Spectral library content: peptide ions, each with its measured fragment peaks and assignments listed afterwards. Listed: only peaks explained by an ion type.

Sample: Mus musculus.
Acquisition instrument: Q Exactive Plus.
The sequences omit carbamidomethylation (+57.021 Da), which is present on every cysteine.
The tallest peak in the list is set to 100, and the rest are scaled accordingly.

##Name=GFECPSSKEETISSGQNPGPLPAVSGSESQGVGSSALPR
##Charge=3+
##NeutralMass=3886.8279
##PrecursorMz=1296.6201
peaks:
272.171 / 22 [y2]
334.139 / 4 [b3]
365.217 / 12 [int PGPL]
385.252 / 4 [y3]
533.305 / 4 [int PGPLPA]
543.325 / 4 [y5]
630.355 / 5 [y6]
687.378 / 19 [y7]
843.433 / 34 [y18++]
843.923 / 12 [y18++ isotope]
948.486 / 5 [y20++]
971.511 / 5 [y10]
988.430 / 4 [b19-NH3++]
1016.530 / 3 [y22-H2O++]
1017.012 / 4 [y22-NH3++]
1022.421 / 5 [b9]
1025.530 / 100 [y22++]
1058.563 / 11 [y11]
1082.561 / 9 [y23++]
1101.995 / 6 [b21++]
1151.465 / 8 [b10]
1187.599 / 4 [y12]
1252.521 / 6 [b11]
1262.131 / 4 [y27++]
1262.612 / 3 [y27++ isotope]
1274.629 / 5 [y13]
1290.943 / 6 [prec-NH3+++]
1331.652 / 20 [y14]
1347.583 / 6 [b12-H2O]
1365.601 / 21 [b12]
1418.683 / 45 [y15]
1452.618 / 6 [b13]
1517.742 / 15 [y16]
1539.645 / 4 [b14]
1588.765 / 5 [y17]
1667.824 / 4 [y18-H2O]
1685.841 / 79 [y18]
1697.819 / 4 [y35++]
1724.732 / 12 [b16]
1820.778 / 4 [b17-H2O]
1821.750 / 8 [b17-NH3]
1838.781 / 45 [b17]
1895.960 / 11 [y20]
1952.988 / 7 [y21]
1992.841 / 7 [b19]
2050.073 / 15 [y22]
2202.983 / 9 [b21]
2203.955 / 7 [b21 isotope]
Match confidence: firm